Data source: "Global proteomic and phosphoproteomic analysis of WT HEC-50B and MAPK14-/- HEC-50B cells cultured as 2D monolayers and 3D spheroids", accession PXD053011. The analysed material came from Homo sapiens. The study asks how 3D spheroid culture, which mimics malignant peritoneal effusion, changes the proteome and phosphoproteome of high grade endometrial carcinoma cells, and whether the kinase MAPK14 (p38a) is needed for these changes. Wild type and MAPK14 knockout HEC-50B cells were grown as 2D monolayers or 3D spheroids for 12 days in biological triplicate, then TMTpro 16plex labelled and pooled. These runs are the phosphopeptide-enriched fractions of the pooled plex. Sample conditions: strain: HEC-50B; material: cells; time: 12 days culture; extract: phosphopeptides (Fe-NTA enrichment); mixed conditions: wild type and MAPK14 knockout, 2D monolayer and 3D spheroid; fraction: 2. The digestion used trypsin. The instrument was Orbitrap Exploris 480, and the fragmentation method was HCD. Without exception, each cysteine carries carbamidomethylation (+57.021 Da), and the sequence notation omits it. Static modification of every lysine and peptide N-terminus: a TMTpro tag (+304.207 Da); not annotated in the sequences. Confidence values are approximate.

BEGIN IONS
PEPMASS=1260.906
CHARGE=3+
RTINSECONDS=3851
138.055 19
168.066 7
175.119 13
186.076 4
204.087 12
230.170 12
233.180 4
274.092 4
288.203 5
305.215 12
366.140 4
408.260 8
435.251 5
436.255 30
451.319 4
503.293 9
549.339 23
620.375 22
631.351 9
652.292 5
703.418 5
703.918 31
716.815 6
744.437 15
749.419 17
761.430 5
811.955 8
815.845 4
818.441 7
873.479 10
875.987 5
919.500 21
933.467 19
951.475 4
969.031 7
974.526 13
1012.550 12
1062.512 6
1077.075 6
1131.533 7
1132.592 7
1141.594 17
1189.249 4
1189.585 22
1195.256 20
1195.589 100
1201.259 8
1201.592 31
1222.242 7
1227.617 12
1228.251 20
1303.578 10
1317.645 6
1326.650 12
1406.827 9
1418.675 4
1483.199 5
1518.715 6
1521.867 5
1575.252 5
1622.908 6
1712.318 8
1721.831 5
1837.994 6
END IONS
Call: MLAES[Phospho]DES[Phospho]GDEESVSQTDKTELQNTLR [high]
Modified residues: phosphorylation on S5 and phosphorylation on S8 | Monoisotopic mass: 3779.6983 Da | Share of listed intensity explained: 54% | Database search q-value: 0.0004 | From protein: Oxysterol-binding protein 1 (OSBP, P22059) | Residues: 186-212 | Protein's organism: Homo sapiens
Peak labels:
  703.918 y(9)^2
  436.255 b(1)
  549.339 b(2)
  620.375 b(3)
  919.500 y(13)^2
  1228.251 parent-H3PO4^3
  933.467 b(6)-H3PO4
  749.419 b(4)
  1141.594 y(17)^2
  744.437 y(6)
  974.526 y(8)
  175.119 y(1)
  305.215 tag ion
  1012.550 y(15)^2
  1326.650 y(21)-H3PO4^2
  1227.617 y(19)^2
  873.479 y(7)
  631.351 y(5)
  503.293 y(4)
  1406.827 y(9)
  811.955 y(11)^2
  408.260 a(1)
  969.031 y(14)^2
  1132.592 y(17)-H2O^2
  818.441 b(5)-H3PO4
  1837.994 y(13)
  1062.512 b(7)-H3PO4
  1077.075 y(16)^2
  1622.908 y(11)
  875.987 y(12)^2
  288.203 y(2)
  761.430 y(10)^2
  1521.867 y(10)